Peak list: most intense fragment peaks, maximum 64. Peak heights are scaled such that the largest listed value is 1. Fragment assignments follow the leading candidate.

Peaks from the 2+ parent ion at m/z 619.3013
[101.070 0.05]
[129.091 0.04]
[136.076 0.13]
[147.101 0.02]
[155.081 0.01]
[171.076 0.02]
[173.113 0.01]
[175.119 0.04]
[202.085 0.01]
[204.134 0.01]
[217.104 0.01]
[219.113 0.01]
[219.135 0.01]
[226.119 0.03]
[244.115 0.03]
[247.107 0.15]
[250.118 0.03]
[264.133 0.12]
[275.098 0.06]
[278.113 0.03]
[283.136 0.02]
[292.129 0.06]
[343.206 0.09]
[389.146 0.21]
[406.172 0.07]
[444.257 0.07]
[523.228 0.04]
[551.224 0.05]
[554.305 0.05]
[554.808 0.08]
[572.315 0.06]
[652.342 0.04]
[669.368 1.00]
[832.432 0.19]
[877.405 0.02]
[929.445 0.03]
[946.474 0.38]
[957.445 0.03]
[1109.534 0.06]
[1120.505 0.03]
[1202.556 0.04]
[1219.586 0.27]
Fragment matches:
- 175.119: y1 +R
- 343.206: y3 +PA
- 444.257: y4 +T
- 572.315: y5 +Q
- 669.368: y6 +P
- 832.432: y7 +Y
- 946.474: y8 +N
- 1109.534: y9 +Y
- 292.129: b2 +QY
- 406.172: b3 +N
- 554.305: y5-H2O
- 652.342: y6-NH3
- 929.445: y8-NH3
- 389.146: b3-NH3
- 551.224: b4-H2O
- 101.070: a1
- 264.133: a2
- 226.119: int PQ
- 250.118: int YN-CO
- 278.113: int YN
- 136.076: imm Y
Peptide candidates:
#1 QYNYPQTPAR - 0.99
Modifications: none
Chemical formula: C55H80N16O17
Monoisotopic mass: 1236.5887 Da
Mass error: -0.6 ppm
Matched intensity: 75%
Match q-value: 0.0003

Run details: The peptides come from proteins digested with trypsin.